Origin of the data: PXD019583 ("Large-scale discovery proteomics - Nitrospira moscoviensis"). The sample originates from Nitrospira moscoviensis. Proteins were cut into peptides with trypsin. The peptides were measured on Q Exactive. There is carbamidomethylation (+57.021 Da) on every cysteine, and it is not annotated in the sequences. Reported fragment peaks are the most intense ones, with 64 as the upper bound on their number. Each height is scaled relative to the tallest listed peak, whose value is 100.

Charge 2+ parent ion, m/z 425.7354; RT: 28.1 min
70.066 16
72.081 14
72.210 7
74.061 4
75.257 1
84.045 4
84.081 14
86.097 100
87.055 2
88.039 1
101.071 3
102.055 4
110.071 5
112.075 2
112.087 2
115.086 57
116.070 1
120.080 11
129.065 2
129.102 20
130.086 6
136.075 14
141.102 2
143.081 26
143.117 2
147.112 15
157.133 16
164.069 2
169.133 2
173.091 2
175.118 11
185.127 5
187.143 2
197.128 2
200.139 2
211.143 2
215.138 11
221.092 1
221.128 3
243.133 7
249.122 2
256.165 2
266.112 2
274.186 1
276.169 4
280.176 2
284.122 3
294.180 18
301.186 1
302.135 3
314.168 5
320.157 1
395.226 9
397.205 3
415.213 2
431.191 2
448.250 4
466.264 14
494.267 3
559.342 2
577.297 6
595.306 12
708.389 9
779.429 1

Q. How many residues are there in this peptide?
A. Length: 8 residues.

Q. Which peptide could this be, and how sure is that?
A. AALEATFK, secure

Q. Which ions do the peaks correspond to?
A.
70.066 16 none
72.081 14 none
72.210 7 none
74.061 4 immonium T
75.257 1 none
84.045 4 immonium E-H2O
84.081 14 immonium K-NH3
86.097 100 immonium L/I
87.055 2 none
88.039 1 none
101.071 3 none
102.055 4 immonium E
110.071 5 none
112.075 2 none
112.087 2 none
115.086 57 a2
116.070 1 none
120.080 11 immonium F
129.065 2 none
129.102 20 y1-H2O
130.086 6 y1-NH3
136.075 14 none
141.102 2 none
143.081 26 b2
143.117 2 none
147.112 15 y1
157.133 16 internal-AL-CO
164.069 2 none
169.133 2 none
173.091 2 internal-AT
175.118 11 none
185.127 5 internal-AL
187.143 2 none
197.128 2 none
200.139 2 none
211.143 2 none
215.138 11 internal-LE-CO
221.092 1 none
221.128 3 internal-TF-CO
243.133 7 internal-LE
249.122 2 internal-TF
256.165 2 b3
266.112 2 none
274.186 1 none
276.169 4 y2-H2O
280.176 2 none
284.122 3 internal-EAT-H2O
294.180 18 y2
301.186 1 none
302.135 3 internal-EAT
314.168 5 internal-ALE
320.157 1 internal-ATF
395.226 9 y3
397.205 3 none
415.213 2 none
431.191 2 none
448.250 4 y4-H2O
466.264 14 y4
494.267 3 none
559.342 2 none
577.297 6 y5-H2O
595.306 12 y5
708.389 9 y6
779.429 1 y7

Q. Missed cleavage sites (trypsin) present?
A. Missed cleavages: none.

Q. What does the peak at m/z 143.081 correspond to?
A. The signal at m/z 143.081 is annotated b2: the first 2 residues (AA), charge 1+.

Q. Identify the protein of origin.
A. histidine kinase (cztS, A0A0K2G7R8), residues 107 to 114.